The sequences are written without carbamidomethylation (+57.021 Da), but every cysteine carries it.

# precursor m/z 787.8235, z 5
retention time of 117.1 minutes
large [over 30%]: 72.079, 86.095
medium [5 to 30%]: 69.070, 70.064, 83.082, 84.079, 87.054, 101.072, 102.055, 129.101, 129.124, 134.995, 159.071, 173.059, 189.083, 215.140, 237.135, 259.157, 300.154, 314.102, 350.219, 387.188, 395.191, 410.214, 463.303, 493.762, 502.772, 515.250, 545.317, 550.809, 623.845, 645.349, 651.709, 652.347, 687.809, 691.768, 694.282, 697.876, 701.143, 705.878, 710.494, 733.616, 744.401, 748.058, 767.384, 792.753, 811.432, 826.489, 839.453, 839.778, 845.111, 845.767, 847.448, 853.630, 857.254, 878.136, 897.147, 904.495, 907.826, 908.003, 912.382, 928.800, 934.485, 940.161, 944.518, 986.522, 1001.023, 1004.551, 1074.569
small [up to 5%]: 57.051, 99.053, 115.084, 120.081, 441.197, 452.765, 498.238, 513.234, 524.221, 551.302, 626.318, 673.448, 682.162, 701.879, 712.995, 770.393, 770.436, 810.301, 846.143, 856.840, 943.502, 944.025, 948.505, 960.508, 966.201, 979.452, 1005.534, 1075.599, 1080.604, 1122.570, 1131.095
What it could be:
- VHILPIDDTIEGVTGNLFDAYLKPYFLEAYRPVR | 90%
Modifications: none; Calculated monoisotopic mass: 3934.0669 Da; Matched intensity: 53%; Protein match: Cell division cycle protein 48-like protein (L484_024355, W9RWY6); Observed mass: 3934.081 Da
Ions assigned:
imm. P	70.064
imm. V	72.079
imm. L/I	86.095
imm. N	87.054
imm. E	102.055
imm. F	120.081
internal-TI	215.140
b_2	237.135
internal-IEG	300.154
b_3	350.219
internal-EGVT	387.188
internal-PIDD	441.197
b_4	463.303
b_9-H2O++	493.762
b_9++	502.772
b_11++	623.845
b_12++	652.347
b_6	673.448
b_13++	701.879
y_11++	705.878
y_6-NH3	744.401
y_20+++	811.432
y_21+++	845.111
y_22+++	878.136
y_23+++	897.147
y_14++	908.003
y_24+++	940.161
y_15++	943.502
b_9-H2O	986.522
y_16++	1001.023
b_9	1004.551
y_17++	1074.569
y_18++	1131.095

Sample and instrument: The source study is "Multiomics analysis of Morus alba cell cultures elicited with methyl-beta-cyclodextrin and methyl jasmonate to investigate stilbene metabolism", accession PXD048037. Sample origin: Morus alba. Experimental condition: material: suspension culture cells; extract: total protein, phenol extraction, tryptic digest; treatment: control (unelicited); time: 72 h. Digestion of the proteins employed trypsin. Peptides were fragmented with CID and the spectra were recorded on 6550 iFunnel Q-TOF LC/MS.